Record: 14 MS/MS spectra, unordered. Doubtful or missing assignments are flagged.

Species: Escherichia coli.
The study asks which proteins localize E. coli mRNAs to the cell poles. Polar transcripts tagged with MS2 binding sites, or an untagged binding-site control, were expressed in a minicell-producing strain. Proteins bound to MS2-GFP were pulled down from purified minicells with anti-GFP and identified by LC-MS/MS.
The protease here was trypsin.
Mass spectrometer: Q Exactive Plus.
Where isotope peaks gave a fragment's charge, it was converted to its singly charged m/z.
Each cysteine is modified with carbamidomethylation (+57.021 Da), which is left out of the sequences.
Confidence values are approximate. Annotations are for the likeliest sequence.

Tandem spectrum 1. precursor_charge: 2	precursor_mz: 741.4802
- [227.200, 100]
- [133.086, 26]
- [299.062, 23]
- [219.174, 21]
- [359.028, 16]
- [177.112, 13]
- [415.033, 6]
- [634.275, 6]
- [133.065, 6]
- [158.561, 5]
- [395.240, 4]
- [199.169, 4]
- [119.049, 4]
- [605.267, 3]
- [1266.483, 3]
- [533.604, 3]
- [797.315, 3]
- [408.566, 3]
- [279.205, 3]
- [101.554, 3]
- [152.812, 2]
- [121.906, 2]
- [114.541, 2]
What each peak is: no assignments
Likeliest peptide: no confident match

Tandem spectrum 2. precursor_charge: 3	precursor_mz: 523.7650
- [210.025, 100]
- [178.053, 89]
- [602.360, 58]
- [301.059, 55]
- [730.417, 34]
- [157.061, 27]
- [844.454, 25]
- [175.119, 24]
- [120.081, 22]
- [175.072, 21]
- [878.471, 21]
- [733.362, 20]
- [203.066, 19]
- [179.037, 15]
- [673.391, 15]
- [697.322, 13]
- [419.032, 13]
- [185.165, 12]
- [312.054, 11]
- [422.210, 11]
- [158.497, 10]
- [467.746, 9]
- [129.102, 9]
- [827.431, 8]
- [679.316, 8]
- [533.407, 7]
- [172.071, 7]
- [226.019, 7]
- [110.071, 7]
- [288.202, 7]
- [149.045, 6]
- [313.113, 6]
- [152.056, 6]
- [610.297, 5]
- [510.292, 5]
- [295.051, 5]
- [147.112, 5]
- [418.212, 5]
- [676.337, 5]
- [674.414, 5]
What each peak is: no assignments
Likeliest peptide: not identified

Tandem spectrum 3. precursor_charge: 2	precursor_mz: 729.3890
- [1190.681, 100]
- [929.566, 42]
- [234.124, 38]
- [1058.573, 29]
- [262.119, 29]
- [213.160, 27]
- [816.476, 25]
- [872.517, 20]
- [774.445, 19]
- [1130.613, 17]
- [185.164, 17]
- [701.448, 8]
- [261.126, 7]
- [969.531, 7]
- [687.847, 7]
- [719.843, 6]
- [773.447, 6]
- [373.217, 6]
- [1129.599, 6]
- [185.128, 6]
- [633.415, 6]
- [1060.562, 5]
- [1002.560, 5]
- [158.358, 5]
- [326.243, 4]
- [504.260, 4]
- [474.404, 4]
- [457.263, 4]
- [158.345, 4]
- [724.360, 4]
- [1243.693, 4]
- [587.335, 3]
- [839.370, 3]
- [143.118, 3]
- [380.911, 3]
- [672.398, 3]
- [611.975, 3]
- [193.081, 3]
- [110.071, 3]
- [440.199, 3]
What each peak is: no assignments
Likeliest peptide: unassigned

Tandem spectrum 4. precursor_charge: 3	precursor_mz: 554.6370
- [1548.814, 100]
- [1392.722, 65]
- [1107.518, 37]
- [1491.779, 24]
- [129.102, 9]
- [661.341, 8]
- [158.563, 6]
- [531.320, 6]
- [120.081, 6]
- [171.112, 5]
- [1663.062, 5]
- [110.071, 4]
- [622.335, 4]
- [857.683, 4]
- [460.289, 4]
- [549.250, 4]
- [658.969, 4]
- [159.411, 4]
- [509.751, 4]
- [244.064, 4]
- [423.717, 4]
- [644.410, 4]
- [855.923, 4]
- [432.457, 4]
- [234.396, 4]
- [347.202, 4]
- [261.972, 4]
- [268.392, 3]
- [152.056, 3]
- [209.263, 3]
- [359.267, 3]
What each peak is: no assignments
Likeliest peptide: unknown

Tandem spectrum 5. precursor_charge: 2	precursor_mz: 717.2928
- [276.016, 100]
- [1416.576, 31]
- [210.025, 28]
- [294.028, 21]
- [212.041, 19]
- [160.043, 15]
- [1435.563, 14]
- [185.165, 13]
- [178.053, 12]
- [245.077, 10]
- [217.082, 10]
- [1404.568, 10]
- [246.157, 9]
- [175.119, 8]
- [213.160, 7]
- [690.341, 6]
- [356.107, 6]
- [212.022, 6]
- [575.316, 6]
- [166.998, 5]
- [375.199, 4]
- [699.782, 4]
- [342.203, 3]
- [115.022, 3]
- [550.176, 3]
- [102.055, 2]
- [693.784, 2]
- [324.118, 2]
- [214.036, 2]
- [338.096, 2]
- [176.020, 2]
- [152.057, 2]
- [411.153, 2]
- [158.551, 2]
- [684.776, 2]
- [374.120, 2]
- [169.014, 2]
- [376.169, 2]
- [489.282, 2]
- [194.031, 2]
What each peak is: no assignments
Likeliest peptide: no reliable match

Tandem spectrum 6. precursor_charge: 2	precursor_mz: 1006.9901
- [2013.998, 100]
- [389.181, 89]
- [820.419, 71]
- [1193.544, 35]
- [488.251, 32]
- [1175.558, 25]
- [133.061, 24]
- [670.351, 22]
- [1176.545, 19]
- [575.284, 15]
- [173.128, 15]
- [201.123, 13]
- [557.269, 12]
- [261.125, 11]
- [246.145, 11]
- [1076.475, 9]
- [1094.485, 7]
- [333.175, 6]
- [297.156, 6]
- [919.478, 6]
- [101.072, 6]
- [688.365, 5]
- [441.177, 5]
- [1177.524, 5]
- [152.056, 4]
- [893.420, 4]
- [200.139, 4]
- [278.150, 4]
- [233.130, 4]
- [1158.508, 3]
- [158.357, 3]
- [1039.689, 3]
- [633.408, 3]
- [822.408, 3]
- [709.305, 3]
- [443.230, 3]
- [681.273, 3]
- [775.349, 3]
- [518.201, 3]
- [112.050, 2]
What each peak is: no assignments
Likeliest peptide: unidentified

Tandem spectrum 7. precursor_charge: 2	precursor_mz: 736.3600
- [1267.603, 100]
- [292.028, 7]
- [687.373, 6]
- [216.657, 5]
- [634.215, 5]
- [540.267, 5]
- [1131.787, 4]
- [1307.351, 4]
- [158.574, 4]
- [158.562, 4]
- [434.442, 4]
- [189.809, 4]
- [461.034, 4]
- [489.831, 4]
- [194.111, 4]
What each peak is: no assignments
Likeliest peptide: unknown

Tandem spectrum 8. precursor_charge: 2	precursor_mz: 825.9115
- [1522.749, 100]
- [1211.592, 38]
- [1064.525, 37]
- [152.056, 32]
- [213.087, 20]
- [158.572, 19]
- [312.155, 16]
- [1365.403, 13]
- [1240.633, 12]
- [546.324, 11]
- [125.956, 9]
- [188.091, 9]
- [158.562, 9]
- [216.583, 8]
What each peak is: 546.324 [y5], 1064.525 [y9], 1211.592 [y10 +F], 1522.749 [y13 +PDV], 213.087 [internal PD], 312.155 [internal PDV]
Likeliest peptide: GAPDVFEQFNTAVQK (high)

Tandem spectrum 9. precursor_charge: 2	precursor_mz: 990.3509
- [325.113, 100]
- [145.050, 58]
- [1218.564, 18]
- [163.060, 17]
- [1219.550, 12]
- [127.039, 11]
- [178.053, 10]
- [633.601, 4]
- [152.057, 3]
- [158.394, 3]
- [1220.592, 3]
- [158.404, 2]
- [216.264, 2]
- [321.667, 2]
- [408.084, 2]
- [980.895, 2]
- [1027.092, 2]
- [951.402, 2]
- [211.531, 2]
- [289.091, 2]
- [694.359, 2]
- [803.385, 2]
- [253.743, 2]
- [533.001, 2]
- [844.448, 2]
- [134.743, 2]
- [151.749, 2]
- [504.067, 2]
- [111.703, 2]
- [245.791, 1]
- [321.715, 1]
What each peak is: no assignments
Likeliest peptide: unidentified

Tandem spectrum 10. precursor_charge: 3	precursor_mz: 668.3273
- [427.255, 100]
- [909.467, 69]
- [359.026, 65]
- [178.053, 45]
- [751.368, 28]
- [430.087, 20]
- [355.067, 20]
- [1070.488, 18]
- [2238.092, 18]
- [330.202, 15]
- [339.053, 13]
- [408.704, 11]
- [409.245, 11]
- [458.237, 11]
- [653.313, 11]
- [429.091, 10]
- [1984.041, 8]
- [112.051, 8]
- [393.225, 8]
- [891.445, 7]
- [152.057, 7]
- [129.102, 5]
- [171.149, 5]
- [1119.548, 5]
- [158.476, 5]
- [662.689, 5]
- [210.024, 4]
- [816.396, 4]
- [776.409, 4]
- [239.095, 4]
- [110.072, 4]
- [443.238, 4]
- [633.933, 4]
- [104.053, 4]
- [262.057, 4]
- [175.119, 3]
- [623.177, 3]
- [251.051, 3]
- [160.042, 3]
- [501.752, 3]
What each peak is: no assignments
Likeliest peptide: unassigned

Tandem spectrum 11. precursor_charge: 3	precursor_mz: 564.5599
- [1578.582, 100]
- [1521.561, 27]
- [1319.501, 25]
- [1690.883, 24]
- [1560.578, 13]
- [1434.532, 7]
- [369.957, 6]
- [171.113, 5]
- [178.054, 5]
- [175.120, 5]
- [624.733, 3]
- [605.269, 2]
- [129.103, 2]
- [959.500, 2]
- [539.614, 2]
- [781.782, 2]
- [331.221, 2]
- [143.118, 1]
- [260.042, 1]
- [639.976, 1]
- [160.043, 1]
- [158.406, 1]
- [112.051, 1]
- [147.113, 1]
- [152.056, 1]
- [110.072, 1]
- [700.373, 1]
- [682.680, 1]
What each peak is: no assignments
Likeliest peptide: unidentified

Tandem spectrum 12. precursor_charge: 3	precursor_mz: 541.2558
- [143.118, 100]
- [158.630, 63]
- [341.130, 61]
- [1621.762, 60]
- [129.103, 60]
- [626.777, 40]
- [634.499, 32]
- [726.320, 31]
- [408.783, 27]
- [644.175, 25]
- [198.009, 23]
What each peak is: no assignments
Likeliest peptide: no confident match

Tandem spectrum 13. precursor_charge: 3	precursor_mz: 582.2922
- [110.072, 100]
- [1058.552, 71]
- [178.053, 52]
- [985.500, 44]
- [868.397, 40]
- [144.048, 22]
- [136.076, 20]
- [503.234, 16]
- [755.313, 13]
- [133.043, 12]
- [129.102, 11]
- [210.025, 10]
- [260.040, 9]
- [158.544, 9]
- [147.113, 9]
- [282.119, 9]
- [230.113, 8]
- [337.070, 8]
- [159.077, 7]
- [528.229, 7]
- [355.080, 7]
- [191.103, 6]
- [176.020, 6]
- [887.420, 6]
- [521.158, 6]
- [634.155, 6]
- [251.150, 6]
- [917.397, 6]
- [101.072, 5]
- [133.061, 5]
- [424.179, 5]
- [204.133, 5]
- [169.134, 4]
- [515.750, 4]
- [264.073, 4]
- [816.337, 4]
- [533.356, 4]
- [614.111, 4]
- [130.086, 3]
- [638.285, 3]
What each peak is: no assignments
Likeliest peptide: no peptide assigned

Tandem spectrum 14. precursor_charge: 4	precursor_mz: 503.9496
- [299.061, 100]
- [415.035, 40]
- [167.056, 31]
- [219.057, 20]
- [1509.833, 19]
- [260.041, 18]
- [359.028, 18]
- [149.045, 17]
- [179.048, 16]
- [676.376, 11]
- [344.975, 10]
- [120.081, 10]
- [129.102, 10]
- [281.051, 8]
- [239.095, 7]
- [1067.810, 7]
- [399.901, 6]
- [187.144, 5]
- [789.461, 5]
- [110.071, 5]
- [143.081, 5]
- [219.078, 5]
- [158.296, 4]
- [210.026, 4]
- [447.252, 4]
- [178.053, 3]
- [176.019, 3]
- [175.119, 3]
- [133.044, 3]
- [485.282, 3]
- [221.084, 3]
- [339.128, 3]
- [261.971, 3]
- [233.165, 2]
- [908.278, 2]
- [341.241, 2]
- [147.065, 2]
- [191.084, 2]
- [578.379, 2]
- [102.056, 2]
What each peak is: no assignments
Likeliest peptide: unknown